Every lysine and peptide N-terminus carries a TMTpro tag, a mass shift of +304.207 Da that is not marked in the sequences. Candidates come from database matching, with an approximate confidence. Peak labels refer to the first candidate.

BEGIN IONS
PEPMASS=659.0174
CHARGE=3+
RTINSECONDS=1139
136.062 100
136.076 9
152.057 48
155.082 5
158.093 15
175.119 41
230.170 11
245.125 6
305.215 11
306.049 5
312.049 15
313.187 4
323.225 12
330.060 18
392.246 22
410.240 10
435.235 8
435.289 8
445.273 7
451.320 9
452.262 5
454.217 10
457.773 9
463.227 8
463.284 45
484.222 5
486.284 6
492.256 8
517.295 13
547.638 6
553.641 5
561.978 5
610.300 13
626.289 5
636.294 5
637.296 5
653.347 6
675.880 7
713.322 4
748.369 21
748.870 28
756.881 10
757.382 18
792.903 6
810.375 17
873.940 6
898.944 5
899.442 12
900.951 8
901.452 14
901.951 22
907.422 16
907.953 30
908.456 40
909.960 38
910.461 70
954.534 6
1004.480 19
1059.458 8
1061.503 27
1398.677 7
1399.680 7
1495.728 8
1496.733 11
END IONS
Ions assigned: 136.076 immonium Y, 158.093 y1-NH3, 175.119 y1, 245.125 y2-NH3, 305.215 intact tag, 392.246 b1, 435.289 a2, 445.273 b2-H2O, 452.262 PPTR internal, 454.217 y9++, 457.773 b6++, 463.227 y5, 463.284 b2, 486.284 b7++, 626.289 y6, 653.347 precursor-NH3+++, 713.322 y7, 748.369 y15-NH3++, 748.870 y15-NH3++ isotope, 756.881 y15++, 757.382 y15++ isotope, 810.375 y8, 907.422 y9, 954.534 b7-NH3, 1004.480 y10, 1061.503 y11, 1398.677 y14-NH3, 1399.680 y14-NH3 isotope, 1495.728 y15-NH3, 1496.733 y15-NH3 isotope
Assignment: SAPPTRGPPPSYGGSSR (prob. 99%)
Modified residues: only the fixed ones
Molecular formula: C79[13C]7H136N24[15N]2O27
Share of listed intensity explained: 42%
Bond coverage: 10 of 16
Neutral mass: 1974.030 Da
Order taken from the database: P3-R6, G13-S16

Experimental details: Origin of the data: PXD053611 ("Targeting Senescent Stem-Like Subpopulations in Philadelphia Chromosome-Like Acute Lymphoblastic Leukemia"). The biological material was derived from Mus musculus. Recorded for this sample: run type: fraction series; material: leukemia cells from xenograft; health: CRLF2-rearranged Ph-like B-cell acute lymphoblastic leukemia; treatment: ruxolitinib in vivo; extract: TiO2 phosphopeptide enrichment; mixed channels: ruxolitinib 0, 3, 7, 28, 56 days in two xenograft models; fraction: 9. Protease: trypsin. Spectra were acquired by HCD fragmentation; the instrument was Q Exactive HF.